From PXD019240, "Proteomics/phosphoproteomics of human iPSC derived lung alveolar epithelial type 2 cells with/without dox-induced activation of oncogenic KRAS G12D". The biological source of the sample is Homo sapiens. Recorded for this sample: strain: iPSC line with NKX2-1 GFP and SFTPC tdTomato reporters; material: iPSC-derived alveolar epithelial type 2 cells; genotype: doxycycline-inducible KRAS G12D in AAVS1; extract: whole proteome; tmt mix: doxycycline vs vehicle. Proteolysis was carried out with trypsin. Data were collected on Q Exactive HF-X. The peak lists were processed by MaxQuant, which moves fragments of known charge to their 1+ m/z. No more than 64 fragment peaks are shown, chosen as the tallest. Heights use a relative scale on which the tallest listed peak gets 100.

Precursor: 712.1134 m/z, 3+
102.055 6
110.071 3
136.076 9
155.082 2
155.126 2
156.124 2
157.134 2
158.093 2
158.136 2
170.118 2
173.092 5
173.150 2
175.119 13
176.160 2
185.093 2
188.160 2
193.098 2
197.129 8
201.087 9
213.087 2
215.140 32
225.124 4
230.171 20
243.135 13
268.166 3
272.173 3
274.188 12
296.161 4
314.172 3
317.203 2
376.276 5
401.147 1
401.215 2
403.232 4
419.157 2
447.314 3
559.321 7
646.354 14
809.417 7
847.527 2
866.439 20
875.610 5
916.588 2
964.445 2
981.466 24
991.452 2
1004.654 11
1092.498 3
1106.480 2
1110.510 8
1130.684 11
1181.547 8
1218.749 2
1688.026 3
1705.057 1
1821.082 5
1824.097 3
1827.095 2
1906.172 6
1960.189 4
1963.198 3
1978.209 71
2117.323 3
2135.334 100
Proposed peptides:
1. (+229.16)-SIK(+229.16)EVDEAK(+229.16)AK(+229.16), 0.90
PTMs: a TMT 6/10/11-plex tag on the N-terminus, a TMT 6/10/11-plex tag on K3, a TMT 6/10/11-plex tag on K9 and a TMT 6/10/11-plex tag on K11
Chemical formula: C84[13C]16H172N18[15N]4O27
Calculated mass: 2133.3180 Da
Error: +0.2 ppm
Matched intensity: 13%
Bond coverage: 7 of 10
Neutral mass: 2133.318 Da
Annotated peaks: {"230.171": "cleaved tag", "1004.654": "y5", "1130.684": "b6", "102.055": "imm E", "875.610": "y4", "376.276": "y1", "447.314": "y2", "1688.026": "b9", "317.203": "b1", "916.588": "b4", "1218.749": "y7", "1705.057": "y9"}